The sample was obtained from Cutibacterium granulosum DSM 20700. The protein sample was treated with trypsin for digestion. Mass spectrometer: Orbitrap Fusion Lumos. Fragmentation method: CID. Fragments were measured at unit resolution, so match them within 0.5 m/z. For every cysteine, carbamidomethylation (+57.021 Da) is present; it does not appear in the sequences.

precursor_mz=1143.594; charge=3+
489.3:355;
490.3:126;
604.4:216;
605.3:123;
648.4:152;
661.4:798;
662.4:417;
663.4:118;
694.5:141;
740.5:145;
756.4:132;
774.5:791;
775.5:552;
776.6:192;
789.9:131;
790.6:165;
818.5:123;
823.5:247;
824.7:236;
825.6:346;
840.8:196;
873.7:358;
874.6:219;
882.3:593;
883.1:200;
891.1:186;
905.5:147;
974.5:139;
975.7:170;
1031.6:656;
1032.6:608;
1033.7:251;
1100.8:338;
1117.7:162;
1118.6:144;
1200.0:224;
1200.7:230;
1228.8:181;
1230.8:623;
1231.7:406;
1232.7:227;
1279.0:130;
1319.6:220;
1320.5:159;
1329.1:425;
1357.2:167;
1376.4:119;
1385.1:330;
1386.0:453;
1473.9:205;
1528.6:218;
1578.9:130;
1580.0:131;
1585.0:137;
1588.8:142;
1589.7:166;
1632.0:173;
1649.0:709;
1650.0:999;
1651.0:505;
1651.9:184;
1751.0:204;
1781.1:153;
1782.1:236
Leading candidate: KANPGLLEPLM[Oxidation]AVEVTTPEDYLGTVIGDLNSR (0.50); KANPGLLEPLM[Oxidation]AVEVTTPEDYLGTVIGDINSR (0.50)
The sequence fits with Ile and with Leu.
Observed mass: 3427.760 Da
Peak assignments, assuming the first: 489.3 -> y4 | 490.3 -> y4 isotope | 604.4 -> y5 | 661.4 -> y6 | 662.4 -> y6 isotope | 694.5 -> b7 | 740.5 -> b14++ | 756.4 -> y7-H2O | 774.5 -> y7 | 789.9 -> b15++ | 823.5 -> b8 | 840.8 -> b16++ | 873.7 -> y8 | 874.6 -> y8 isotope | 891.1 -> b17++ | 974.5 -> y9 | 975.7 -> y18++ | 1031.6 -> y10 | 1200.0 -> b22++ | 1279.0 -> b24++ | 1385.1 -> b26++ | 1578.9 -> b15 | 1580.0 -> b15 isotope | 1649.0 -> y15 | 1781.1 -> b17